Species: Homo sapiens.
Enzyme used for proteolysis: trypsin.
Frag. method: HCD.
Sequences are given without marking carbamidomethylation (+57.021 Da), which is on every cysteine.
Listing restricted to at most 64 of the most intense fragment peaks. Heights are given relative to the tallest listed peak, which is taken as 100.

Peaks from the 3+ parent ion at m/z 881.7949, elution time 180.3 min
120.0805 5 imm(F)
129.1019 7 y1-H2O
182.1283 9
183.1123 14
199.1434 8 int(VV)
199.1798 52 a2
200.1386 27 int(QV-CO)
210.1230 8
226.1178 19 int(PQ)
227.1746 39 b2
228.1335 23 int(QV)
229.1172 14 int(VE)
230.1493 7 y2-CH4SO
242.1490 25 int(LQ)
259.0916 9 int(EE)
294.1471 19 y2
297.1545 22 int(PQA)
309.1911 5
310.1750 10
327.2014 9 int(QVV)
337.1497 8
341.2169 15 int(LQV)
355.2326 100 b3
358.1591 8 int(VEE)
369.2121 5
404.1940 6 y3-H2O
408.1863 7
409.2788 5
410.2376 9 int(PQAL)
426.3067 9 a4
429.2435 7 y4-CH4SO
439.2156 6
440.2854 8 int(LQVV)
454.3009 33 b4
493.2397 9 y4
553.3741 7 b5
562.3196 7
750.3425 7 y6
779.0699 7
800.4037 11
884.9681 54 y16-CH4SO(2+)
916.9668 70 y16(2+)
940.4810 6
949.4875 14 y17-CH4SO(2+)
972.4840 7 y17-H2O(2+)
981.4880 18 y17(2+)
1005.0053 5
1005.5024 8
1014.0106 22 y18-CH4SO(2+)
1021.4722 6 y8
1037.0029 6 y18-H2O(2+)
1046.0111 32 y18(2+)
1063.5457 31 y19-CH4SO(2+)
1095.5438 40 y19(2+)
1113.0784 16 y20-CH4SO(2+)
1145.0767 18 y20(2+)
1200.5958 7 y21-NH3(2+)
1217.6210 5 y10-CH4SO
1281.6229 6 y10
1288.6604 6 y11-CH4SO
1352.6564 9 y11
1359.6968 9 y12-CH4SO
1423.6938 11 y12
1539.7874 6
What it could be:
#1 LLQVVEEPQALAAFLRDEQAQM(+15.99)K | 0.99
Mods: oxidation on M22; Formula: C116H191N31O37S; Calculated mass: 2642.3738 Da; Bond coverage: 13 of 22; Measured neutral mass: 2642.363 Da